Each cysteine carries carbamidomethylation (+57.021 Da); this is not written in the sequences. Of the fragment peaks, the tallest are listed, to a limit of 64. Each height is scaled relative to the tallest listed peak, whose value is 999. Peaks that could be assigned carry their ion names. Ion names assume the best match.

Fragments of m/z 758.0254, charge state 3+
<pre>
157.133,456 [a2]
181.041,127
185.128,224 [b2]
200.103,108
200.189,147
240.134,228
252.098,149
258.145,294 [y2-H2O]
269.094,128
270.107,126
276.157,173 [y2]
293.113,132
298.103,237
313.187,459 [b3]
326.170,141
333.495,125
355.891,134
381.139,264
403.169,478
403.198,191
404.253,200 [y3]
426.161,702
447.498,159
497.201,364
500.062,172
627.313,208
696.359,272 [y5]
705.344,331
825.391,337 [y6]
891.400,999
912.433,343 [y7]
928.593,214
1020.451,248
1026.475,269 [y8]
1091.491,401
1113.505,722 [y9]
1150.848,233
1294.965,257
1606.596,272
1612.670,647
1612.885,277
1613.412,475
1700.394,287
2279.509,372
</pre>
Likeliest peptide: IAQIKEEM[Oxidation]EASNSEYEKEK, probability 0.99
Theoretical neutral mass: 2271.0577 Da | Mass error: -1.4 ppm | Explained intensity: 29% | Cleavages seen: 9 of 18 | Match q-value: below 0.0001 | Neutral mass: 2271.054 Da | Residues the ladder does not order: I1-A2, I4-A10, Y15-E16, E18-K19

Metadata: The origin of the sample is Schistosoma mansoni. Experimental condition: material: esophageal fragment of adult worm; time: adult, 45 days after mouse infection. The protease here was trypsin. Acquired on Q Exactive HF.